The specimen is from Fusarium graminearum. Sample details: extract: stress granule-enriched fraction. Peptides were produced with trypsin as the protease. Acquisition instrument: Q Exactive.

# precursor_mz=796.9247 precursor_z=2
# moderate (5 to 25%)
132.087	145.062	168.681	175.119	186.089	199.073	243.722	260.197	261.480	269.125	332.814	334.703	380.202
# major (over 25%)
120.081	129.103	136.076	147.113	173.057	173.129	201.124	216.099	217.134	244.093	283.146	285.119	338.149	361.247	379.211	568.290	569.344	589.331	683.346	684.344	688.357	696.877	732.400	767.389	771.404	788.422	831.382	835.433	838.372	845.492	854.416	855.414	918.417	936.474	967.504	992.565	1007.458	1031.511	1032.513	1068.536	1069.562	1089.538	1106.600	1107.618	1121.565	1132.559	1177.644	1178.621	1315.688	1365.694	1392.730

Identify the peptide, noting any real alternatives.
{"LSGGTANFIYHATLK": 0.99}

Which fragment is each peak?
  732.400 y6
  1106.600 y9
  992.565 y8
  845.492 y7
  1177.644 y10
  569.344 y5
  1392.730 y13
  129.103 y1-H2O
  136.076 Y immonium
  147.113 y1
  589.331 y10²⁺
  361.247 y3
  201.124 b2
  788.422 precursor-NH3²⁺
  173.129 a2
  120.081 F immonium
  688.357 y13-NH3²⁺
  696.877 y13²⁺
  216.099 internal-GGT
  260.197 y2
Likely also present: DGAGSATLSM(ox)AYAGFR, 2+, precursor 795.86. Ions: b2 173.057, y1 175.119, b3 244.093, y3 379.211, y7 831.382, y8 918.417